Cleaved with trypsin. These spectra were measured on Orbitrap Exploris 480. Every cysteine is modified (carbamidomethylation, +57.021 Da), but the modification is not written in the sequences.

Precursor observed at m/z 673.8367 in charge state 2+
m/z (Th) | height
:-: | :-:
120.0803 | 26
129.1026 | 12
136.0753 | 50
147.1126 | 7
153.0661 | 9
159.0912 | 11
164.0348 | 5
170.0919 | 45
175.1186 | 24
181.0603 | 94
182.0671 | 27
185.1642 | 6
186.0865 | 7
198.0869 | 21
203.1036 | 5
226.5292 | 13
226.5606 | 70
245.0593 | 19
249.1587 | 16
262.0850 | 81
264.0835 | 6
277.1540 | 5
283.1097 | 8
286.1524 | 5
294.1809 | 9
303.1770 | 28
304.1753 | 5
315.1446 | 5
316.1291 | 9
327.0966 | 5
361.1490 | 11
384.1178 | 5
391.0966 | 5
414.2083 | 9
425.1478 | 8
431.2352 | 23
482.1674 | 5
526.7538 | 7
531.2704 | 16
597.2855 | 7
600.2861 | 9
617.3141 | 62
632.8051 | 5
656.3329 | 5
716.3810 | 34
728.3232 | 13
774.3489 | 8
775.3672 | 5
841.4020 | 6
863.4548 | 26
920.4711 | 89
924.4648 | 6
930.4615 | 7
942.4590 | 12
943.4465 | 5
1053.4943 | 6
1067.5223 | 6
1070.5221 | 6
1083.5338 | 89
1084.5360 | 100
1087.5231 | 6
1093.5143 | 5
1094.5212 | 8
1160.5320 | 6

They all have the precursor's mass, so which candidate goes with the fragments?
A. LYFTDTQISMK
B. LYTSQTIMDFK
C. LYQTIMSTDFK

C
Match counts for b and y ions: 3 for A, 5 for B and 9 for C.

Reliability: almost certain
Labelled peaks:
120.0803 → imm(F)
129.1026 → y_1-H2O
136.0753 → imm(Y)
147.1126 → y_1
249.1587 → a_2
277.1540 → b_2
294.1809 → y_2
526.7538 → y_9-H2O(2+)
597.2855 → y_5
728.3232 → y_6
841.4020 → y_7
920.4711 → b_8-H2O
924.4648 → y_8-H2O
942.4590 → y_8
1053.4943 → b_9
1070.5221 → y_9
Looks chimeric with: NM[Oxidation]YGFVWQGAR [z=2] - y_1 175.1186, b_2 262.0850, y_3 303.1770, b_3 425.1478, y_4 431.2352, b_4 482.1674, y_5 617.3141, y_6 716.3810, y_7 863.4548, y_9 1083.5338